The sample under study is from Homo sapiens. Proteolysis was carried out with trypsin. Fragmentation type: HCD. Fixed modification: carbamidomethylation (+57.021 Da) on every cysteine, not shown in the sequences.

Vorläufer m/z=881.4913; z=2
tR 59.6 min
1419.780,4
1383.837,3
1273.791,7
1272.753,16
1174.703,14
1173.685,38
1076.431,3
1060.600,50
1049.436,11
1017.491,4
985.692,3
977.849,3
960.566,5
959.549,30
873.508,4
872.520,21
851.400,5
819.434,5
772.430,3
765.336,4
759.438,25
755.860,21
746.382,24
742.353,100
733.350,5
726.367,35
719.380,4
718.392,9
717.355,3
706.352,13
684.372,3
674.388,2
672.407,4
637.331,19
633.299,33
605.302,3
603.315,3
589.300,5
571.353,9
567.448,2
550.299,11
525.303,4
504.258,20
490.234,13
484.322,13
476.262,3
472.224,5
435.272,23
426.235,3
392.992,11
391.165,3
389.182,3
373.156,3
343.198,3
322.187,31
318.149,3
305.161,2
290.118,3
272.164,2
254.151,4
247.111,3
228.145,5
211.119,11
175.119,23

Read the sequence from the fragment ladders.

The precursor has m/z 881.4913 and charge 2+, which gives a neutral mass of 1760.968 Da.

The y ladder begins at 19.018 (water plus a proton) and is read from the C-terminus:
y1 175.119: +156.101 = R
y 484.322: +309.203 = an unread stretch
y 571.353: +87.031 = S
y 672.407: +101.054 = T
y 759.438: +87.031 = S
y 872.520: +113.082 = L/I
y 959.549: +87.029 = S
y 1060.600: +101.051 = T
y 1173.685: +113.085 = L/I
y 1272.753: +99.068 = V
y 1419.780: +147.027 = M(+15.99)
Last y -> MH+ (whole peptide): 342.20 = a mass that would fit R + W

For the b series, read from the N-terminus and start from a proton (1.007):
b 272.164: +271.157 = an unread stretch
b 343.198: +71.034 = A
b 490.234: +147.036 = M(+15.99)
b 589.300: +99.066 = V

These singly charged ions give only part of the sequence: {271.157}AM[Oxidation]VLTSLSTS{309.203}R. L stands for leucine or isoleucine, which have the same mass.

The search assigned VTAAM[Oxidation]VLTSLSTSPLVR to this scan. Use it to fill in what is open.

271.157 Da is VTA, whose residues add up to 271.153.
309.203 Da is PLV, whose residues add up to 309.205.
Total: 1760.971 Da calculated, 1760.968 Da from the precursor.

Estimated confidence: 99%
Annotated peaks: [(175.119, "y1"), (254.151, "b3-H2O"), (272.164, "b3"), (290.118, "int. AAM[Oxidation]"), (318.149, "int. AM[Oxidation]V"), (343.198, "b4"), (391.165, "int. TAAM[Oxidation]"), (426.235, "b5-CH4SO"), (472.224, "b5-H2O"), (484.322, "y4"), (490.234, "b5"), (525.303, "b6-CH4SO"), (571.353, "y5"), (589.300, "b6"), (672.407, "y6"), (684.372, "b7-H2O"), (759.438, "y7"), (772.430, "y15-H2O(2+)"), (872.520, "y8"), (959.549, "y9"), (1060.600, "y10"), (1173.685, "y11"), (1272.753, "y12"), (1419.780, "y13")]